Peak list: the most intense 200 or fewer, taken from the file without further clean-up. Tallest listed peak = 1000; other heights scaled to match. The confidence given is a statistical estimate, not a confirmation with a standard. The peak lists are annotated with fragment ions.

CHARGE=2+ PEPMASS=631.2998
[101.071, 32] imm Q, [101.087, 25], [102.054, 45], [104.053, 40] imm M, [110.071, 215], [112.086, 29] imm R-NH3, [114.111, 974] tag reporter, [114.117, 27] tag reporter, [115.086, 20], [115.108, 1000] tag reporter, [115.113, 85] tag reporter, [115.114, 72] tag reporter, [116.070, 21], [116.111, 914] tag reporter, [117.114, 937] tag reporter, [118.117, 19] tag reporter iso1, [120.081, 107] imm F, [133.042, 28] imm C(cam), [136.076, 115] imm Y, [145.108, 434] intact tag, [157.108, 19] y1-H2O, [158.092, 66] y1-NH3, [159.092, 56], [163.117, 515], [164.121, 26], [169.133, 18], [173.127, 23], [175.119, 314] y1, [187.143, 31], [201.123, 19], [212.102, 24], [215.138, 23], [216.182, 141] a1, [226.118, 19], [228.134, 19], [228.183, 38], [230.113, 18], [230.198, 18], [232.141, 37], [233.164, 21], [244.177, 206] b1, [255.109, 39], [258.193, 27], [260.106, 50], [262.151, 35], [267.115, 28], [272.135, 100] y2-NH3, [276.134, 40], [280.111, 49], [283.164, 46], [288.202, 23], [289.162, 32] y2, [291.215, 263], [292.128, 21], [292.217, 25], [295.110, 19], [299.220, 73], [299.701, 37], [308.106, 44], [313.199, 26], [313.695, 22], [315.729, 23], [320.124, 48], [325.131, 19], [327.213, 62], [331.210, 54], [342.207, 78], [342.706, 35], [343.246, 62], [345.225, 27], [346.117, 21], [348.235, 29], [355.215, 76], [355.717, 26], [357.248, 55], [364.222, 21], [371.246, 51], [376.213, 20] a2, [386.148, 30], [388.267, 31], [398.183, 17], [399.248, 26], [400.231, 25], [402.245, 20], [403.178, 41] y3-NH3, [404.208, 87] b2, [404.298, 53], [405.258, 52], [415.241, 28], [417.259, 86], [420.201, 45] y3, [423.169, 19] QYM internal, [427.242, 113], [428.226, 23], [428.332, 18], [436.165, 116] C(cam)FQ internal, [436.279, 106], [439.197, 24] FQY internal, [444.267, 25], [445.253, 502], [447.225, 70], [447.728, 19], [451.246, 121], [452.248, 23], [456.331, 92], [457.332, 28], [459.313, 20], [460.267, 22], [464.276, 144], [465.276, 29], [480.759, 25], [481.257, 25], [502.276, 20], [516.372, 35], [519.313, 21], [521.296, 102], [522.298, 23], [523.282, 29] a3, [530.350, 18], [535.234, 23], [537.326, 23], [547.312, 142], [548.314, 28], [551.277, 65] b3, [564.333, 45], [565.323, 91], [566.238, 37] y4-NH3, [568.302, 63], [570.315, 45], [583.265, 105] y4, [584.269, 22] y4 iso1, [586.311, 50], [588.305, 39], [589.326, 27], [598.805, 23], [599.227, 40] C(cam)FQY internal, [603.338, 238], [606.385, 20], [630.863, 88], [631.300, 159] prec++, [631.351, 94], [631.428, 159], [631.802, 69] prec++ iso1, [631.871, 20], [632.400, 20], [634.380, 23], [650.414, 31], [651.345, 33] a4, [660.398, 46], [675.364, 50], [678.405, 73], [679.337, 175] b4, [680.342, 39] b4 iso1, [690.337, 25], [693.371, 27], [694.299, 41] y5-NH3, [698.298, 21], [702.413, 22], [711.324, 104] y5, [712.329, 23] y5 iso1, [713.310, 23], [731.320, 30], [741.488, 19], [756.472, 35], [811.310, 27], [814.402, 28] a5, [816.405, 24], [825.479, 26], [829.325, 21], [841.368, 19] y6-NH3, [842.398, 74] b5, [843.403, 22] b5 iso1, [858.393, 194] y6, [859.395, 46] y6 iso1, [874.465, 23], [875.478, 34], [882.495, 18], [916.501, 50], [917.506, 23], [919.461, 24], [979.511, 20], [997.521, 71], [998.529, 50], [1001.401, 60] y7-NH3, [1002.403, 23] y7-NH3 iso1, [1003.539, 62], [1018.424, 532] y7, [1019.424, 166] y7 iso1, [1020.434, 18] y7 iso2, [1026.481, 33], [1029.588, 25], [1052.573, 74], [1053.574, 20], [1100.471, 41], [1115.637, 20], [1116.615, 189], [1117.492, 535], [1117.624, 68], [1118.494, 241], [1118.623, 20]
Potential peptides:
- (itraq4)-VC(cam)FQYMNR (0.99)
Mods: an iTRAQ 4-plex tag on the N-terminus and carbamidomethylation on C2; Cleavages seen: 7 of 7; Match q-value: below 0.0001; From protein: Protein-arginine deiminase type-2 (Padi2, Q08642); Protein positions: 345-352; Protein's organism: Mus musculus; Measured neutral mass: 1260.585 Da; Residues the ladder does not order: none

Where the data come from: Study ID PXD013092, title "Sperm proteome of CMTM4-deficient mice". Sample species: Mus musculus. Sample details: material: sperm; itraq mix: Cmtm4 knockout and wild type. Proteolysis was carried out with trypsin. Acquired on Q Exactive.